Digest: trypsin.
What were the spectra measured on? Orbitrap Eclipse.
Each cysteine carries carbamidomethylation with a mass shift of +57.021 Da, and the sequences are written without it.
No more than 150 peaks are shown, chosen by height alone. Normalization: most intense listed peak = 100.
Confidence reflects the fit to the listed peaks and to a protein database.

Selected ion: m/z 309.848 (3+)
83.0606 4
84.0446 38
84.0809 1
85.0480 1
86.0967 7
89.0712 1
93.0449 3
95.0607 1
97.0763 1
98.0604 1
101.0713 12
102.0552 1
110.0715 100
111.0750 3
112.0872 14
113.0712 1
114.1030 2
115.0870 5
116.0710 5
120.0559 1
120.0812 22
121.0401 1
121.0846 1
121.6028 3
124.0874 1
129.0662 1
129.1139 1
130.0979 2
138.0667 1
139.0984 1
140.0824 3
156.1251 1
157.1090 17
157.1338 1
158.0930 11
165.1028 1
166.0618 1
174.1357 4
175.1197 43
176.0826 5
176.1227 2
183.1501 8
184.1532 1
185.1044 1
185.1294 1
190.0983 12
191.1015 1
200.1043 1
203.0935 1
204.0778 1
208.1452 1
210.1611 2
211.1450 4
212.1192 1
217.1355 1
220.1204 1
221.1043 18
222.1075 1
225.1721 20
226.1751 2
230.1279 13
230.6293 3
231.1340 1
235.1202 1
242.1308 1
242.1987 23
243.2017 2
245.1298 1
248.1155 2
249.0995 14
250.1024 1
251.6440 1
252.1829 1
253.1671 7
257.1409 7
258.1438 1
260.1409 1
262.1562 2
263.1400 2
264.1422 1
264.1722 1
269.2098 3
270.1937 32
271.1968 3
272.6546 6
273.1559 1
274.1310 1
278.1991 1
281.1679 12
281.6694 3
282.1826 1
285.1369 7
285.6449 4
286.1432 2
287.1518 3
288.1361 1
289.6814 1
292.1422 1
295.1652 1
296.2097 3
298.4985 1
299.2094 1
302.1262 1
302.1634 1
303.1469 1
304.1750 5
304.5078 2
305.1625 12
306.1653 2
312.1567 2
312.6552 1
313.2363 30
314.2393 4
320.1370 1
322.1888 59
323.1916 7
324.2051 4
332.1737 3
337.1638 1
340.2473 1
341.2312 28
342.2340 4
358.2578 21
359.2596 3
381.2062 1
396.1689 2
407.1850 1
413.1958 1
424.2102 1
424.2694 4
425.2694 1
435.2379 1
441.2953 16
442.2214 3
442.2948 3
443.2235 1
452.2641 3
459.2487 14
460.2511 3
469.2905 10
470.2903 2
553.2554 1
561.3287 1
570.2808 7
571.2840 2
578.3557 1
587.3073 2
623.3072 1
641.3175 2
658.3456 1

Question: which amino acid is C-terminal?
R (arginine).

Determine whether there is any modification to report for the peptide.
No modifications to list.

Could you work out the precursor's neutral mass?
926.522 Da, calculated as (m/z − 1.00728) × 3.

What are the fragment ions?
y1 at 175.1197; y2 at 322.1888; y3 at 459.2487; y3^2 at 230.1279; y4 at 587.3073; y5 at 658.3456; y5^3 at 220.1204; b2 at 270.1937; b3 at 341.2312; b4 at 469.2905; y1-H2O at 157.1090; y1-NH3 at 158.0930; y2-NH3 at 305.1625; y3-NH3 at 442.2214; y4-NH3 at 570.2808; y4-NH3^2 at 285.6449; y5-NH3 at 641.3175; b2-H2O at 252.1829; b2-NH3 at 253.1671; b3-NH3 at 324.2051; b4-NH3 at 452.2641; b5-NH3^2 at 295.1652; a1 at 129.1139; a2 at 242.1987; a3 at 313.2363; a4 at 441.2953; precursor-NH3^3 at 304.1750; int LA-CO at 157.1338; int LA at 185.1294; int AQ at 200.1043; int HF-CO at 257.1409; int HF at 285.1369; int AQH at 337.1638; int QHF at 413.1958; Imm-Q-NH3 at 84.0446; Imm-L/I at 86.0967; Imm-Q at 101.0713; Imm-H at 110.0715; Imm-R-NH3 at 112.0872; Imm-F at 120.0812; Imm-Q-NH3 isotope at 85.0480; Imm-H isotope at 111.0750; Imm-F isotope at 121.0846; y1 isotope at 176.1227; y3^2 isotope at 230.6293; a2 isotope at 243.2017; int HF-CO isotope at 258.1438; b2 isotope at 271.1968; int HF isotope at 286.1432; precursor-NH3^3 isotope at 304.5078; y2-NH3 isotope at 306.1653; a3 isotope at 314.2393; y2 isotope at 323.1916; b3 isotope at 342.2340; a4 isotope at 442.2948; y3-NH3 isotope at 443.2235; y3 isotope at 460.2511; b4 isotope at 470.2903; y4-NH3 isotope at 571.2840

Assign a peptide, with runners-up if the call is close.
RLAQHFR (confidence 0.99)